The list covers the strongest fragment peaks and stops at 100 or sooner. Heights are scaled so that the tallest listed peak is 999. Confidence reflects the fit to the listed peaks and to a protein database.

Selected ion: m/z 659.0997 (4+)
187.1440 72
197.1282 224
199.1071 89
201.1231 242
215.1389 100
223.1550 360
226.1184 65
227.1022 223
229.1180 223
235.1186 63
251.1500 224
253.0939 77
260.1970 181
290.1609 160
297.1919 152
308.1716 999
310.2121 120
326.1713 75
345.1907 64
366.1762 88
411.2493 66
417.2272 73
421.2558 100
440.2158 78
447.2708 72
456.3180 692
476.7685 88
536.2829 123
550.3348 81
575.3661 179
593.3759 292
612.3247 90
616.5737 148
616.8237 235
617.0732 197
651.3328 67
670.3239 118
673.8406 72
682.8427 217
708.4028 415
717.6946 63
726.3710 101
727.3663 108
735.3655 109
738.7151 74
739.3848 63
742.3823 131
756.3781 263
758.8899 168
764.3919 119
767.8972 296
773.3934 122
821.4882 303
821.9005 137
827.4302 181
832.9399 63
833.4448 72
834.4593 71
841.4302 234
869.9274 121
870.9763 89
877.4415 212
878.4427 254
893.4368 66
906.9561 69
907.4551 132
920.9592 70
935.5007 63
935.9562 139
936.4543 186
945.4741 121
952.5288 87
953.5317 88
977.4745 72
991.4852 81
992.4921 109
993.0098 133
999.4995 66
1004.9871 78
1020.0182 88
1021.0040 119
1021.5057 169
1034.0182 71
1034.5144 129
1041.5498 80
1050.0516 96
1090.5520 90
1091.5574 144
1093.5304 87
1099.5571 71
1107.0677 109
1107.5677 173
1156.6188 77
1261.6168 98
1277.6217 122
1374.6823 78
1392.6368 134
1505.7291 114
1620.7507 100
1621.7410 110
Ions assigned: 260.1970 [y2], 290.1609 [b3-18], 297.1919 [y5^2], 308.1716 [b3], 310.2121 [int(PVI)], 366.1762 [int(HID)], 411.2493 [y7^2], 421.2558 [b4], 447.2708 [int(HPVI)], 456.3180 [y4], 476.7685 [y8^2], 536.2829 [b5], 593.3759 [y5], 616.5737 [y21^4], 616.8237 [y21^4+i], 617.0732 [y21^4+2i], 708.4028 [y6], 739.3848 [b13^2], 758.8899 [b14-18^2], 764.3919 [b7], 767.8972 [b14^2], 821.4882 [y7], 841.4302 [b15^2], 870.9763 [y15^2], 893.4368 [b8], 906.9561 [b16^2], 907.4551 [b16^2+i], 935.5007 [y16^2], 952.5288 [y8], 953.5317 [y8+i], 993.0098 [y17^2], 1021.0040 [b18^2], 1021.5057 [b18^2+i], 1107.0677 [y19^2], 1107.5677 [y19^2+i], 1156.6188 [y10]
Interpretation: AVHIDLDEVDRLTGFMIDHPVIK
ID confidence: confident, 99%
Modified residues: none
Monoisotopic mass: 2632.3683 Da
Precursor error: +0.5 ppm
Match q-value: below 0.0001
Protein's organism: Chlorobaculum tepidum

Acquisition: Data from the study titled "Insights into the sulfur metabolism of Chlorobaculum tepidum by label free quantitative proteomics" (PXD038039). The sample derives from Chlorobaculum tepidum TLS. Conditions of this sample: material: whole cell lysate; time: 40 hours post incubation. The proteins had been digested by trypsin. Fragmentation type: HCD.